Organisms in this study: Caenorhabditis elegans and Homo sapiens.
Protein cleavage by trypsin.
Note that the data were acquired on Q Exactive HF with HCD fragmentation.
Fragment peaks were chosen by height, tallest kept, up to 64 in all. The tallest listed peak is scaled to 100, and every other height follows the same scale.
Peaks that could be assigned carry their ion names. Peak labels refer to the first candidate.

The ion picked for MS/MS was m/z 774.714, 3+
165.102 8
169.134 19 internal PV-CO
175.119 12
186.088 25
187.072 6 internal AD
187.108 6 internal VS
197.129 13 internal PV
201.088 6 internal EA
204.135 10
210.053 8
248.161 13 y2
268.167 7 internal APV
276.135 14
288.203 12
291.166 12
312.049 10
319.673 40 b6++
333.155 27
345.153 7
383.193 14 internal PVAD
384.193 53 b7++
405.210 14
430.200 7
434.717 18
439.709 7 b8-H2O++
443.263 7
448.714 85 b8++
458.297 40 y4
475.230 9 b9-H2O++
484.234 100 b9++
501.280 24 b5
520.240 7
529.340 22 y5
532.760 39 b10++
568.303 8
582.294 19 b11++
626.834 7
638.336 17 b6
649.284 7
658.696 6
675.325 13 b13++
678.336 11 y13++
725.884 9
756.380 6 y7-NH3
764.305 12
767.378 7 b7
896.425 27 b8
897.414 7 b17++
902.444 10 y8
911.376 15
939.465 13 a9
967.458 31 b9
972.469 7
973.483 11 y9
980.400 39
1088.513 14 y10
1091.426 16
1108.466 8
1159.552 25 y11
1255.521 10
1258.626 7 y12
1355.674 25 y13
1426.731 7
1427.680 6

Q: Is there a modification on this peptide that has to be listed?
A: Modifications to report: none.

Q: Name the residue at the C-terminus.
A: The residue is lysine (K).

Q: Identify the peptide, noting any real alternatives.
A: {"RVSSAHEEAPVADAEEDAPLTK": "99%"}

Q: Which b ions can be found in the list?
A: b5, b6, b7, b8, b9, b10, b11, b13 and b17.

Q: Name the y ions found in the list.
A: y2, y4, y5, y8, y9, y10, y11, y12 and y13.

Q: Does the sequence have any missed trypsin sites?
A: 1, namely after R1.

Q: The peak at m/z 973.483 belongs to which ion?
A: You are looking at y9 at m/z 973.483, which corresponds to the last 9 residues (AEEDAPLTK), charge 1+.